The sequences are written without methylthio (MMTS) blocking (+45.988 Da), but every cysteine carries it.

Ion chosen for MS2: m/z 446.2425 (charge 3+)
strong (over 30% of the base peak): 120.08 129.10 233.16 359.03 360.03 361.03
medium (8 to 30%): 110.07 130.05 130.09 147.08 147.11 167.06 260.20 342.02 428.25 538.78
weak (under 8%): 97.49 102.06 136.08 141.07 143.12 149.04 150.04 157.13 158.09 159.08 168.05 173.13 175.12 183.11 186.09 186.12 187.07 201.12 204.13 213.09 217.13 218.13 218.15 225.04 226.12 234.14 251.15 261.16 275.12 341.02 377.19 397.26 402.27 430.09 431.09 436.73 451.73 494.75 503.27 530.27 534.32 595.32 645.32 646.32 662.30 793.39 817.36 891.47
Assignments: imm. H = 110.07 | imm. F = 120.08 | y1-H2O = 129.10 | y1-NH3 = 130.09 | y1 = 147.11 | a2 = 233.16 | y2 = 260.20 | b2 = 261.16 | y3 = 397.26 | y8-NH3²⁺ = 494.75 | y8²⁺ = 503.27 | y9-NH3²⁺ = 530.27 | y4 = 534.32 | y9²⁺ = 538.78 | y10²⁺ = 595.32 | y7 = 891.47
Peptide call: FIANDNKHHLK
Confidence in the match: confident
Alternatives: none
Modifications: none; Mass error: +0.7 ppm; Explained intensity: 36%; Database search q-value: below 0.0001; Taxon: Saccharomyces cerevisiae; Precursor neutral mass: 1335.706 Da; Residues the ladder does not order: D5-K7

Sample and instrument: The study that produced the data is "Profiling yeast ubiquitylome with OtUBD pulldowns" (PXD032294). Organism: Saccharomyces cerevisiae. Recorded for this sample: material: whole cell lysate, affinity pulldown eluate; medium: YPD; time: mid-exponential phase. The peptides come from proteins digested with trypsin. MS/MS acquired on Q Exactive.